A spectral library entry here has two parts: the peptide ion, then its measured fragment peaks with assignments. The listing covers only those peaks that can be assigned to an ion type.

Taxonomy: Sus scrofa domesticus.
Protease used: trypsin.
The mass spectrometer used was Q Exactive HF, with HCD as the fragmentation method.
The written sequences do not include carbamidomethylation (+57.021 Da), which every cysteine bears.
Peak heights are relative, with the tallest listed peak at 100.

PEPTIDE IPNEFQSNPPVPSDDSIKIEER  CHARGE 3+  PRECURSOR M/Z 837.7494
```
m/z 1484.745; rel 9; ann y13+
m/z 1288.635; rel 100; ann y11+
m/z 1270.605; rel 6; ann y11-H2O+
m/z 1223.587; rel 5; ann b11+
m/z 1191.573; rel 12; ann y10+
m/z 1104.551; rel 8; ann y9+
m/z 989.522; rel 17; ann y8+
m/z 930.429; rel 55; ann b8+
m/z 913.404; rel 15; ann b8-NH3+
m/z 912.414; rel 14; ann b8-H2O+
m/z 874.502; rel 22; ann y7+
m/z 816.390; rel 6; ann b7+
m/z 798.371; rel 6; ann b7-H2O+
m/z 791.408; rel 82; ann y14++
m/z 787.468; rel 6; ann y6+
m/z 782.904; rel 7; ann y14-NH3++
m/z 729.354; rel 15; ann b6+
m/z 703.300; rel 5; ann internal PNEFQS
m/z 674.385; rel 17; ann y5+
m/z 644.821; rel 69; ann y11++
m/z 635.821; rel 6; ann y11-H2O++
m/z 616.269; rel 18; ann internal PNEFQ
m/z 601.295; rel 11; ann b5+
m/z 596.296; rel 8; ann y10++
m/z 593.289; rel 4; ann internal PPVPSD
m/z 587.281; rel 3; ann y10-H2O++
m/z 546.286; rel 14; ann y4+
m/z 502.181; rel 4; ann internal PSDDS
m/z 495.266; rel 5; ann y8++
m/z 488.214; rel 12; ann internal PNEF
m/z 454.227; rel 8; ann b4+
m/z 437.754; rel 3; ann y7++
m/z 433.202; rel 9; ann y3+
m/z 415.145; rel 9; ann internal PSDD
m/z 341.145; rel 19; ann internal PNE
m/z 337.694; rel 3; ann y5++
m/z 304.161; rel 20; ann y2+
m/z 300.117; rel 4; ann internal PSD
m/z 294.181; rel 28; ann internal PPV
m/z 276.135; rel 4; ann internal FQ
m/z 244.092; rel 5; ann internal NE
m/z 212.103; rel 11; ann internal PN
m/z 211.145; rel 3; ann b2+
m/z 202.083; rel 5; ann internal SN
m/z 195.113; rel 5; ann internal PP
m/z 185.092; rel 3; ann internal PS
m/z 184.071; rel 3; ann internal SN-H2O
m/z 183.150; rel 4; ann a2+
m/z 175.118; rel 14; ann y1+
m/z 157.098; rel 4; ann internal PS-CO
m/z 120.081; rel 7; ann F immonium
```
How sure: very high